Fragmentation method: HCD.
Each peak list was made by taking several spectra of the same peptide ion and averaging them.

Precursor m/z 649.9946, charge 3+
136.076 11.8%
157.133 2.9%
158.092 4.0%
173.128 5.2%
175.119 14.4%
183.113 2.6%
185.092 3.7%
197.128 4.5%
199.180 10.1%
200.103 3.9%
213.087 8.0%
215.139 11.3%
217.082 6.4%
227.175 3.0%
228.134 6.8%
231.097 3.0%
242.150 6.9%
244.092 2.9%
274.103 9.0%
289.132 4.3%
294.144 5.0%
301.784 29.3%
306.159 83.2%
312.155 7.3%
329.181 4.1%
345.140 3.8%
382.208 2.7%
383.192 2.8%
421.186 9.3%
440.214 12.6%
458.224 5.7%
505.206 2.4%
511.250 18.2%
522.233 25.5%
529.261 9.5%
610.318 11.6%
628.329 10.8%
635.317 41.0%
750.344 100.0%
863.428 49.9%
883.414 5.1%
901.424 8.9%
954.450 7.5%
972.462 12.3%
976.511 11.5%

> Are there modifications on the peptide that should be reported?
Nope.

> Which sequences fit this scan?
ETVQAVTDGALIDITDMR
Assignment confidence: 99%

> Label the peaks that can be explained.
- 158.092: y1-NH3
- 175.119: y1
- 197.128: internal-IT-H2O
- 199.180: internal-LI-CO
- 200.103: internal-QA
- 213.087: b2-H2O
- 215.139: internal-IT
- 217.082: internal-TD
- 227.175: internal-LI
- 228.134: internal-VQ
- 231.097: b2
- 242.150: internal-GAL
- 244.092: internal-DGA
- 274.103: internal-TDG
- 289.132: y2-NH3
- 306.159: y2
- 312.155: b3-H2O
- 329.181: internal-TVQ
- 345.140: internal-TDGA
- 421.186: y3
- 440.214: b4-H2O
- 458.224: b4
- 505.206: y4-NH3
- 511.250: b5-H2O
- 522.233: y4
- 529.261: b5
- 628.329: b6
- 635.317: y5
- 750.344: y6
- 863.428: y7
- 883.414: b9-H2O
- 901.424: b9
- 954.450: b10-H2O
- 972.462: b10
- 976.511: y8